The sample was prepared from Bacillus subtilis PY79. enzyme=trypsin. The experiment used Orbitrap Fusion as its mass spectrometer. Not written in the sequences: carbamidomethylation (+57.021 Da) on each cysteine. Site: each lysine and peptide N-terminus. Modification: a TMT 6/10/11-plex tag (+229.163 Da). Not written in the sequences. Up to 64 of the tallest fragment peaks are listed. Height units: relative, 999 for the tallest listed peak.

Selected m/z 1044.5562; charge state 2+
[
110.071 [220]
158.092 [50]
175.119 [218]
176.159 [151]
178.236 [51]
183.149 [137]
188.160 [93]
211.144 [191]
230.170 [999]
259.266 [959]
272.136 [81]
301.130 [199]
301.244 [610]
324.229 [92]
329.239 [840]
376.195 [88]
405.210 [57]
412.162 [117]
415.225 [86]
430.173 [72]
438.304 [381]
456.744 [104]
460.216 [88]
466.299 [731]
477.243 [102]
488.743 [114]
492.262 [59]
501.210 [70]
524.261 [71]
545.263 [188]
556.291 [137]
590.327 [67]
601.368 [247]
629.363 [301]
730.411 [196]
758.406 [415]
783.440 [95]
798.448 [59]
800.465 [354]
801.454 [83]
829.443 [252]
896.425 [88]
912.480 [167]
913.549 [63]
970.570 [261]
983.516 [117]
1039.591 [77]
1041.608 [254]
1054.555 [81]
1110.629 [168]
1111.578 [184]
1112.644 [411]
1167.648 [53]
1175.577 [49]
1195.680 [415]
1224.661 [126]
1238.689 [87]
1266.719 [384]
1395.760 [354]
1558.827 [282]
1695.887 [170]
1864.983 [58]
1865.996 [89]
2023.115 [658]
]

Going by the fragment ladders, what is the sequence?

Precursor m/z 1044.5562 at 2+ works out to 2087.098 Da neutral mass.

The y series is read from the C-terminus and starts from water plus a proton (19.018):
y1 175.119: +156.101 = R
y3 376.195: +201.076 = a gap that could be N + S
y4 477.243: +101.048 = T
y5 590.327: +113.084 = L/I
y7 800.465: +210.138 = a gap that could be L/I + P
y8 913.549: +113.084 = L/I
y9 970.570: +57.021 = G
y10 1041.608: +71.038 = A
y11 1112.644: +71.036 = A
Last y ion to MH+: 975.46 = an unassigned stretch

Stepping through the b ions from the N-terminus, beginning from a proton (1.007):
b1 329.239: +328.232 = V with the terminal +229.16
b2 466.299: +137.060 = H
b3 629.363: +163.064 = Y
b4 758.406: +129.043 = E
b5 829.443: +71.037 = A
b ion 1175.577: +346.134 = an unassigned stretch

Given the precursor mass, the b ion at 829.443 and the y ion at 1112.644 break bonds that are 147.03 apart: M(+15.99)

Together the steps give VHYEAM(ox)AAGL(210.138 Da)LT(201.076 Da)R, with each open stretch written as its mass. L stands for leucine or isoleucine, which have the same mass.

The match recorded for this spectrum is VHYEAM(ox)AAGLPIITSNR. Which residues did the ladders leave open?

- PI: calculated 210.137, observed 210.138
- SN: calculated 201.075, observed 201.076
Calculated mass 2087.104 Da; observed 2087.098 Da.

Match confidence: 99%
Fragment matches:
- 230.17: intact tag
- 329.24: b1
- 466.30: b2
- 301.24: a1
- 1195.68: y12-CH4SO
- 758.41: b4
- 1112.64: y11
- 1266.72: y13-CH4SO
- 438.30: a2
- 800.47: y7
- 1395.76: y14-CH4SO
- 629.36: b3
- 1558.83: y15-CH4SO
- 970.57: y9
- 1041.61: y10
- 829.44: b5
- 601.37: a3
- 110.07: immonium H
- 175.12: y1
- 301.13: HY internal
- 730.41: a4
- 211.14: LP internal
- 1111.58: b9-CH4SO
- 1695.89: y16-CH4SO
- 912.48: b6-CH4SO
- 183.15: LP-CO internal
- 1224.66: b10-CH4SO
- 412.16: HYE-H2O internal
- 983.52: b7-CH4SO
- 477.24: y4
- 783.44: y7-NH3
- 324.23: LPI internal
- 460.22: y4-NH3
- 376.20: y3
- 272.14: y2-NH3
- 1054.56: b8-CH4SO
- 430.17: HYE internal
- 501.21: HYEA internal
- 590.33: y5
- 913.55: y8
- 158.09: y1-NH3
- 1175.58: b9